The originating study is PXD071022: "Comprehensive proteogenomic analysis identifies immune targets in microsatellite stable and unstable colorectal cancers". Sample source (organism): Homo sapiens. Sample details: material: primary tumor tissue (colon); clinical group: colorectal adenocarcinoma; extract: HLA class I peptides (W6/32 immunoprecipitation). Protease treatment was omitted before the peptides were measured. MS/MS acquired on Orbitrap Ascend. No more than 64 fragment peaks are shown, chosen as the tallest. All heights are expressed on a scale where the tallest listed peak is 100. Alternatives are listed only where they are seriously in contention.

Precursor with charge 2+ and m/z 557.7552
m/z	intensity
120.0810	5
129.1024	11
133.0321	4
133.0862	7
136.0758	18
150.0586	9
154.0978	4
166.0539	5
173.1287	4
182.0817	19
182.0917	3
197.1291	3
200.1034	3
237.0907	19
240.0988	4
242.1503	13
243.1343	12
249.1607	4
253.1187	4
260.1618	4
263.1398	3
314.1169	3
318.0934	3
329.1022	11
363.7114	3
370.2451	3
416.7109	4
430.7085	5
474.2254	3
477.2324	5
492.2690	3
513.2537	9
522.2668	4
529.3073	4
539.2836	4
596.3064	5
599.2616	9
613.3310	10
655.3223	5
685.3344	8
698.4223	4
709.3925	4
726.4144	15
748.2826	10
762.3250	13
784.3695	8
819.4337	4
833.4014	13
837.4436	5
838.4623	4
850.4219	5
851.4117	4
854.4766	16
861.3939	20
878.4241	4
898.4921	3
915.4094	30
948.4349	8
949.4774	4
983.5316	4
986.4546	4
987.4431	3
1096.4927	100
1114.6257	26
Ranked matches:
1. QAMERYVSM, probability 0.99
PTMs: none; Elemental formula: C46H75N13O15S2; Mass error: +1.0 ppm; Taxon: Homo sapiens; Precursor neutral mass: 1113.496 Da; Order taken from the database: R5-V7
Peaks accounted for: y7 (915.4094), b7-NH3 (861.3939), y2 (237.0907), imm. Y (136.0758), b6-NH3 (762.3250), b5-NH3 (599.2616), y1 (150.0586), b8-NH3 (948.4349), y6 (784.3695), a7 (850.4219), y5 (655.3223), b7-H2O++ (430.7085), y8 (986.4546), b7 (878.4241), b8-H2O++ (474.2254), b2-H2O (182.0917), b2 (200.1034), b3-NH3 (314.1169)